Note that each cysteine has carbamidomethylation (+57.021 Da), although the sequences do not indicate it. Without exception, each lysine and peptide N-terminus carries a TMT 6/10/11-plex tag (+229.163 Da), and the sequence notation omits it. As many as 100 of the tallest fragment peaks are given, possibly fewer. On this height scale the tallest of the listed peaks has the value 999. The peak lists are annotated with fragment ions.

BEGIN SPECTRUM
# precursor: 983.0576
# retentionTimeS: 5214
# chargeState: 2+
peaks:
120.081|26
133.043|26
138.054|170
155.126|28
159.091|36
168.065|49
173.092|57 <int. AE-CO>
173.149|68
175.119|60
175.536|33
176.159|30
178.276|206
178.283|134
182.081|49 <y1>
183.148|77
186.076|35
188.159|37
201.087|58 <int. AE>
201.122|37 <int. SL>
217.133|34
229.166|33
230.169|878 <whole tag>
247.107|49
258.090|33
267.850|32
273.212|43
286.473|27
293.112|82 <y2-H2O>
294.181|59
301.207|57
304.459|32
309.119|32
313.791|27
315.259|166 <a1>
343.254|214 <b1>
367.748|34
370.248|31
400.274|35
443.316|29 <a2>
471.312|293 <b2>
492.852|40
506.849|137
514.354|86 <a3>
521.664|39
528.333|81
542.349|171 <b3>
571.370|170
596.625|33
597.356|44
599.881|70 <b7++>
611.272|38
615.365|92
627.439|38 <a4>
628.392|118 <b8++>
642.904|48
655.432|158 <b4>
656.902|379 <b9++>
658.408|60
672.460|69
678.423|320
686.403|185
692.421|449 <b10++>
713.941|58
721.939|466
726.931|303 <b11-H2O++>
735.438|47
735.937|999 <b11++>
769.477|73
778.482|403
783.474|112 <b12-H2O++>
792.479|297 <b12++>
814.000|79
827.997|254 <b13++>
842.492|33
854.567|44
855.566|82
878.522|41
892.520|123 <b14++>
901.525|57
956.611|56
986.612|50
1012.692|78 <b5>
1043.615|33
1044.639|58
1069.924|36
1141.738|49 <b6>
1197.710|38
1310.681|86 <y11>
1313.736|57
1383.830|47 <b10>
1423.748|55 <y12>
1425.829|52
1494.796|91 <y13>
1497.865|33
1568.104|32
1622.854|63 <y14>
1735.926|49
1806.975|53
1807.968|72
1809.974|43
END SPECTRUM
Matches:
1) LQALKEGGGASLAEY, 99%
Elemental formula: C82[13C]8H147N19[15N]2O27 | Theoretical neutral mass: 1964.0984 Da | Error: +1.1 ppm | Cleavages seen: 14 of 14 | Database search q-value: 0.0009 | Neutral mass: 1964.101 Da | Order not fixed by the main ion series: none

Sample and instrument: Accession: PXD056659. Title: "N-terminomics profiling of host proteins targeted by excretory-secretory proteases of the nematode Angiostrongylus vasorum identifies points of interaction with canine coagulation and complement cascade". Species in the dataset: Canis lupus familiaris and Angiostrongylus vasorum. Conditions of this sample: material: plasma (citrate); health: healthy; tmt channels: Angiostrongylus vasorum ESP-treated and PBS control, 5 dogs each; extract: post-polymer N-terminal peptides (TAILS). The enzyme used for digestion was trypsin. Fragment spectra were generated by HCD and measured on Orbitrap Fusion Lumos.